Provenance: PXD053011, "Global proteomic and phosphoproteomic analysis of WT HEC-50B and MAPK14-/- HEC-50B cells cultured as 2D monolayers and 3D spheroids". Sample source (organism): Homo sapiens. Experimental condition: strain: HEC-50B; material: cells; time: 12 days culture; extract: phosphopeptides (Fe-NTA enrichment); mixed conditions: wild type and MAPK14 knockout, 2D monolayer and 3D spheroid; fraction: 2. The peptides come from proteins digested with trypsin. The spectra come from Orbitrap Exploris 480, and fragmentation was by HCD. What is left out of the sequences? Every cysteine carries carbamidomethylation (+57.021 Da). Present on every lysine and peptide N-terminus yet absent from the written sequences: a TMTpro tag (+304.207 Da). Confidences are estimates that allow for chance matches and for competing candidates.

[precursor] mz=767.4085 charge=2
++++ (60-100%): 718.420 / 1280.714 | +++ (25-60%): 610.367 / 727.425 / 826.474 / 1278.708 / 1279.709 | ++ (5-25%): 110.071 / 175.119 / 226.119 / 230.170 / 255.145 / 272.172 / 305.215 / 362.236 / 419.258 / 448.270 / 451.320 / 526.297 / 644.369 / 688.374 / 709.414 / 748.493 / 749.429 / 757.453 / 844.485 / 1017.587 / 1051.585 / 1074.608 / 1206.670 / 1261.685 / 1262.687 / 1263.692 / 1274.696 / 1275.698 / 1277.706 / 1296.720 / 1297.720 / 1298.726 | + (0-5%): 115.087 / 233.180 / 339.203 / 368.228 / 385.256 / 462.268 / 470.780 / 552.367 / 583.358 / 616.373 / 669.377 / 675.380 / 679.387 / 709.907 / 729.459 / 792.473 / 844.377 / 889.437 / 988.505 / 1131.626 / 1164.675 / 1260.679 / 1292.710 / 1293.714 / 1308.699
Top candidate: GGPQLS[+79.9663]PQLPR
Estimated confidence: firm
Precursor mass error: -0.8 ppm
Matched intensity: 42%
Bond coverage: 8 of 10
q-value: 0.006
Protein: Nck-associated protein 5-like (NCKAP5L, Q9HCH0)
Residues: 472-482
Organism: Homo sapiens
Peptide ends: one end was not made by the enzyme
Order taken from the database: P3-Q4, P7-Q8
Ions assigned:
- 175.119: y(1)
- 255.145: y(2)-NH3
- 272.172: y(2)
- 305.215: cleaved tag
- 339.203: internal PQL
- 362.236: b(1)
- 368.228: y(3)-NH3
- 385.256: y(3)
- 419.258: b(2)
- 610.367: y(5)
- 616.373: a(4)
- 644.369: b(4)
- 679.387: y(6)-H3PO4
- 718.420: p-H3PO4++
- 729.459: a(5)
- 757.453: b(5)
- 792.473: y(7)-H3PO4
- 826.474: b(6)-H3PO4
- 1017.587: y(9)-H3PO4
- 1051.585: b(8)-H3PO4
- 1074.608: y(10)-H3PO4
- 1164.675: b(9)-H3PO4